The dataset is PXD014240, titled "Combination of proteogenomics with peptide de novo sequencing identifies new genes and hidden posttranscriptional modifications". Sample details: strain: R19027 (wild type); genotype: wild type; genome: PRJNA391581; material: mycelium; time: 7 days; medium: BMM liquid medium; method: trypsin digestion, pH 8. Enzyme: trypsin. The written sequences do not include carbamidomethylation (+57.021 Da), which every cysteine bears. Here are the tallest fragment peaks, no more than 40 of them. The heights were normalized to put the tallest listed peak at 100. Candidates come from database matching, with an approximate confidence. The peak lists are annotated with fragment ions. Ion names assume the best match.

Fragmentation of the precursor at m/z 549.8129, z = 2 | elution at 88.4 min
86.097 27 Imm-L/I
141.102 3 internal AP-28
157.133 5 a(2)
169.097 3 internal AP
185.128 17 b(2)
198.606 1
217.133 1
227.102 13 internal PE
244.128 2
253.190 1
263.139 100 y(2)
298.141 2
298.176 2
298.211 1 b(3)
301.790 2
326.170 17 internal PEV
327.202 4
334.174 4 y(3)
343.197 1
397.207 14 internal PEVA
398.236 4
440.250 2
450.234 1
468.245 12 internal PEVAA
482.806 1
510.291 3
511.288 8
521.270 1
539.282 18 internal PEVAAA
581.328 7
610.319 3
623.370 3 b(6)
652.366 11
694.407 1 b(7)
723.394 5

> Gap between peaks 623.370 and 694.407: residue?
They sit 71.037 apart, and that matches alanine (A) (residue mass 71.037).

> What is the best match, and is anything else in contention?
IAIPEVAAAPF
Chance of being right: 0.99
Alternatives: n/a

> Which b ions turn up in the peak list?
b2, b3, b6 and b7.

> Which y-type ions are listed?
y2 and y3.

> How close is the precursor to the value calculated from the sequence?
By calculation the m/z is 549.8133, which means an error of -0.8 ppm.